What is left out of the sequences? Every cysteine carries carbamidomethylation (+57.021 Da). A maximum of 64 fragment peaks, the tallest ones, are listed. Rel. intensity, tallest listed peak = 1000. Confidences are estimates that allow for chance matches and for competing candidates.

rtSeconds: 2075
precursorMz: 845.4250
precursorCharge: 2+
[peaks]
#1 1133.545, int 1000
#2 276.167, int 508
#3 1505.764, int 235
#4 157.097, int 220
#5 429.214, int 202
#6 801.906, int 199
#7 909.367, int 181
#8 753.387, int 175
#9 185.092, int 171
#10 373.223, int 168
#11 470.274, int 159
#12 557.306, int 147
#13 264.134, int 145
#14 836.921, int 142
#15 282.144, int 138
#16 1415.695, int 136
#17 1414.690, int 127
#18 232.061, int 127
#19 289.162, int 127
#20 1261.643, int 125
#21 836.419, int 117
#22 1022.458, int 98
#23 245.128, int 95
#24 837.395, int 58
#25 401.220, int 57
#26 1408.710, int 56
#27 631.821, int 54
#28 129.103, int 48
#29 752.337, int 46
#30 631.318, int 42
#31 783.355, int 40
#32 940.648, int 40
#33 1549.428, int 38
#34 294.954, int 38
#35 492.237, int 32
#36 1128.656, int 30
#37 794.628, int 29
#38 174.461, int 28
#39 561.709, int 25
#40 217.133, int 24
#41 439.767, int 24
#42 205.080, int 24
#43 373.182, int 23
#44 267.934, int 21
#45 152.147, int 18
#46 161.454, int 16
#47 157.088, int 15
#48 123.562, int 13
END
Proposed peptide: SPPFKPQVTSETDTR
ID confidence: very strong, 99%
Monoisotopic mass: 1688.8370 Da | Mass error: -0.9 ppm | Intensity explained: 81% | Protein's organism: Homo sapiens | Observed mass: 1688.835 Da | Order not fixed by the main ion series: P6-E11, T12-D13, T14-R15
Assigned peaks:
1133.545	y10
276.167	y2
1505.764	y13
157.097	a2
429.214	b4
801.906	y14(2+)
753.387	y13(2+)
185.092	b2
373.223	PFK internal
470.274	PPFK internal
557.306	b5
264.134	b3-H2O
836.921	p-NH3(2+)
282.144	b3
1415.695	b13 iso1
1414.690	b13
1261.643	y11
836.419	p-H2O(2+)
245.128	PF internal
401.220	a4
1408.710	y12
631.821	y11(2+) iso1
631.318	y11(2+)
492.237	y4
217.133	PF-CO internal
373.182	y3-H2O

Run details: Source species: Homo sapiens. Fragmentation type: HCD.